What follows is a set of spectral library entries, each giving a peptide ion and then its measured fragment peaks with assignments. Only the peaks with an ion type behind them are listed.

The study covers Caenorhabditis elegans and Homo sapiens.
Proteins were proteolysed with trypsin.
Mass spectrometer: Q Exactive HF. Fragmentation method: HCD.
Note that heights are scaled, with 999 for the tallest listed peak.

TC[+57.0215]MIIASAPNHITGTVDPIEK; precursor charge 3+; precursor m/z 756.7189
262.086(999) [b2]
486.293(737) [y4]
393.126(544) [b3]
276.156(274) [y2]
959.510(249) [y9]
258.145(232) [y2-H2O]
234.091(163) [a2]
710.876(154) [y13++]
825.431(131) [y16++]
881.971(127) [y17++]
340.187(124) [int. PIE]
506.212(118) [b4]
1072.593(88) [y10]
601.323(81) [y5]
478.218(77) [a4]
462.248(76) [int. PNHI]
789.910(76) [y15++]
605.330(74) [y11++]
858.464(73) [y8]
405.164(64) [int. C[+57.0215]MI]
746.394(59) [y14++]
Probability correct: 99%

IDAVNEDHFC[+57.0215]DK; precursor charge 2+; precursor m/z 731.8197
229.119(999) [b2]
300.156(777) [b3]
147.113(538) [y1]
201.124(425) [a2]
120.081(343) [immonium F]
1064.412(335) [y8]
129.102(326) [y1-H2O]
569.240(267) [y4]
130.087(245) [y1-NH3]
422.172(234) [y3]
110.072(202) [immonium H]
706.293(179) [y5]
262.141(163) [y2]
950.365(147) [y7]
532.710(133) [y8++]
286.139(114) [int. DAV]
582.245(113) [y9++]
1234.504(111) [y10]
496.180(106) [int. NEDH]
Probability correct: 99%

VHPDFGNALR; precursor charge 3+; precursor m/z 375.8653
120.081(999) [immonium F]
237.135(558) [b2]
175.119(455) [y1]
86.097(352) [immonium L/I]
288.203(242) [y2]
513.278(230) [y5-NH3]
359.240(224) [y3]
449.214(189) [b4]
110.072(188) [immonium H]
87.056(163) [immonium N]
473.284(160) [y4]
456.257(156) [y4-NH3]
213.087(124) [int. PD]
209.139(96) [a2]
530.305(80) [y5]
158.092(75) [y1-NH3]
271.176(57) [y2-NH3]
185.092(55) [int. PD-CO]
360.157(55) [int. PDF]
172.072(52) [int. GN]
653.299(50) [b6]
417.176(46) [int. PDFG]
350.144(37) [int. HPD]
225.111(34) [b4++]
531.218(29) [int. PDFGN]
112.087(26) [immonium R-NH3]
88.040(25) [immonium D]
596.282(22) [b5]
186.088(21) [int. NA]
568.289(21) [a5]
Probability correct: 99%

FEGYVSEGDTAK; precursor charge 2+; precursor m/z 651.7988
120.081(999) [immonium F]
249.123(702) [a2]
277.118(414) [b2]
707.322(394) [y7]
136.076(370) [immonium Y]
334.140(309) [b3]
1026.476(303) [y10]
147.113(271) [y1]
806.391(260) [y8]
129.102(195) [y1-H2O]
491.246(151) [y5]
319.198(148) [y3]
130.087(109) [y1-NH3]
469.208(107) [a4]
102.055(107) [immonium E]
620.290(90) [y6]
193.097(81) [int. GY-CO]
221.091(72) [int. GY]
218.151(66) [y2]
201.123(59) [y2-NH3]
169.098(53) [int. VS-H2O]
189.087(46) [int. SE-CO]
350.133(44) [int. EGY]
1155.520(43) [y11]
187.071(37) [int. EG]
217.081(37) [int. SE]
434.225(37) [y4]
187.108(37) [int. VS]
689.311(34) [y7-H2O]
497.204(34) [b4]
389.129(34) [int. SEGD]
Probability correct: 99%

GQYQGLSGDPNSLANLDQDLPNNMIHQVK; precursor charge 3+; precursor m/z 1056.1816
1080.562(999) [y9]
511.300(475) [y4]
349.150(413) [b3]
292.129(345) [int. QY]
1131.076(319) [y20++]
1193.648(282) [y10]
1551.759(259) [y13]
1849.931(198) [y16]
1778.891(185) [y15]
1308.671(169) [y11]
1436.726(165) [y12]
540.785(153) [y9++]
1419.707(147) [y12-NH3]
299.134(147) [int. PNS]
1063.535(126) [y9-NH3]
460.182(121) [b4-NH3]
1122.563(119) [y20-NH3++]
624.387(113) [y5]
374.241(111) [y3]
1664.848(109) [y14]
299.171(100) [int. QGL]
266.125(98) [int. HQ]
707.326(97) [int. PNNMIH]
983.509(89) [y8]
630.291(88) [b6-NH3]
755.430(83) [y6]
869.468(81) [y7]
332.124(81) [b3-NH3]
357.216(80) [y3-NH3]
359.119(72) [int. DQD]
483.259(68) [int. PNSLA]
228.134(68) [int. NL]
647.317(64) [b6]
1260.614(64) [y23++]
570.270(61) [int. PNNMI]
457.186(61) [int. PNNM]
244.093(61) [int. DQ]
365.192(60) [int. HQV]
Probability correct: 99%